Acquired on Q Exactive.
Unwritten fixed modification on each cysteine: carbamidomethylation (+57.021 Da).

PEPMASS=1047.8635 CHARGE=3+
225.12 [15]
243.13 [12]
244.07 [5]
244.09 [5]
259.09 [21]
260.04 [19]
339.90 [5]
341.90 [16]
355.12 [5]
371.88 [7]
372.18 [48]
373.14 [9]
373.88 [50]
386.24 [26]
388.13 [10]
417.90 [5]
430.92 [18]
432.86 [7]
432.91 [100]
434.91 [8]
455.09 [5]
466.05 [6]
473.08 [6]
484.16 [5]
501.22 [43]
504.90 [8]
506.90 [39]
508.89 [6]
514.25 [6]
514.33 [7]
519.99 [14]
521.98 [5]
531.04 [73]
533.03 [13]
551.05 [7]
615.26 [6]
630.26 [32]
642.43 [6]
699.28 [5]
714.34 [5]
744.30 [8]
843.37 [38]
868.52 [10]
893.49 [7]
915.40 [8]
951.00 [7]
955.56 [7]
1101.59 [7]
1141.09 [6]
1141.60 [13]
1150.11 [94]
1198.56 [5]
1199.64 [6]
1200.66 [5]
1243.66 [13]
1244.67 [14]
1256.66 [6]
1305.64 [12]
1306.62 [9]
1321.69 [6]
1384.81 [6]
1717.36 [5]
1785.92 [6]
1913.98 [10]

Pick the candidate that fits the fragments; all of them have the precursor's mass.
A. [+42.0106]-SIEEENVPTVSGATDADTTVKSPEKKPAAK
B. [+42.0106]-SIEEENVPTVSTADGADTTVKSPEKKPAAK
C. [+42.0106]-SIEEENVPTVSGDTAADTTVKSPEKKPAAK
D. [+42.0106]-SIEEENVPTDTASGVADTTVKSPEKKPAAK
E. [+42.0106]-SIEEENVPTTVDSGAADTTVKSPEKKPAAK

E = [+42.0106]-SIEEENVPTTVDSGAADTTVKSPEKKPAAK. The counts of b and y ions that match are 16 for A, 16 for B, 16 for C, 16 for D and 18 for E.

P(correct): 99%
Peak annotations:
m/z 225.12: b2-H2O
m/z 243.13: b2
m/z 244.09: int. EN
m/z 259.09: int. EE
m/z 355.12: int. EEN-H2O
m/z 372.18: b3
m/z 373.14: int. EEN
m/z 386.24: y4
m/z 388.13: int. EEE
m/z 501.22: b4
m/z 514.25: int. PTTVD
m/z 514.33: y5
m/z 630.26: b5
m/z 642.43: y6
m/z 744.30: b6
m/z 843.37: b7
m/z 868.52: y8
m/z 893.49: y18^2
m/z 951.00: y19^2
m/z 955.56: y9
m/z 1101.59: y22^2
m/z 1141.60: y23-NH3^2
m/z 1150.11: y23^2
m/z 1199.64: y24^2
m/z 1256.66: y25^2
m/z 1384.81: y13